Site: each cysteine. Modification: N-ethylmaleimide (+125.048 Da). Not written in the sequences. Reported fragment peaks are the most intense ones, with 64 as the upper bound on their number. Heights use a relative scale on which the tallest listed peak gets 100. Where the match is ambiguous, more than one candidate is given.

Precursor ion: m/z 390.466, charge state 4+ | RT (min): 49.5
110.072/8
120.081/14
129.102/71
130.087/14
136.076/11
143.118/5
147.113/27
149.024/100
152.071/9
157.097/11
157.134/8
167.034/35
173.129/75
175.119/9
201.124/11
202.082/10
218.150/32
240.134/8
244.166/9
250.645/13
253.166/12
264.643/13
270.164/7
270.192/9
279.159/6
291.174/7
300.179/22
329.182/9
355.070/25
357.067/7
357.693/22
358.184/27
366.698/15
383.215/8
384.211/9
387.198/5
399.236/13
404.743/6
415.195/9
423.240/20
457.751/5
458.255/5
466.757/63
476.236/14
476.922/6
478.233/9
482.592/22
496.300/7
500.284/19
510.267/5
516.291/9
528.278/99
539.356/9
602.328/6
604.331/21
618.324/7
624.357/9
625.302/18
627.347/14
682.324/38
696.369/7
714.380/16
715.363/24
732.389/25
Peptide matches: {"IREEVSIQKEEAK": "99%"}
Modified residues: none
Formula: C66H115N19O24
Share of listed intensity explained: 55%
Bonds covered: 11 of 12
Protein: GEO05313p1 (Dmel\CG1943, Q9VI56)
Species: Drosophila melanogaster
Observed mass: 1557.835 Da
Assigned peaks:
m/z 129.102: y1-H2O
m/z 130.087: y1-NH3
m/z 147.113: y1
m/z 201.124: y2-NH3
m/z 218.150: y2
m/z 253.166: b2-NH3
m/z 264.643: b4^2
m/z 270.192: b2
m/z 329.182: y3-H2O
m/z 357.693: b6^2
m/z 358.184: y6-NH3^2
m/z 366.698: y6^2
m/z 399.236: b3
m/z 415.195: REE internal
m/z 423.240: y7^2
m/z 457.751: y8-H2O^2
m/z 458.255: y8-H2O^2+i
m/z 466.757: y8^2
m/z 476.236: y4
m/z 482.592: y12^3
m/z 500.284: a4
m/z 510.267: b4-H2O
m/z 516.291: y9^2
m/z 528.278: b4
m/z 604.331: y5
m/z 627.347: b5
m/z 696.369: b6-H2O
m/z 714.380: b6
m/z 715.363: y6-NH3
m/z 732.389: y6

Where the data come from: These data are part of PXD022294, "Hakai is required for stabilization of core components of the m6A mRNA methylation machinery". organism=Drosophila melanogaster. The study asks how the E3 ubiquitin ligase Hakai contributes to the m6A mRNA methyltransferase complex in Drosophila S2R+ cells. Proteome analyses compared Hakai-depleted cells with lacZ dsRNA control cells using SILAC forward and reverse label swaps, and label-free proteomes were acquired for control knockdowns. The sample: strain: S2R+; material: cells; genotype: control knockdown (lacZ dsRNA). Proteins were digested with trypsin. Setup: Q Exactive Plus, HCD.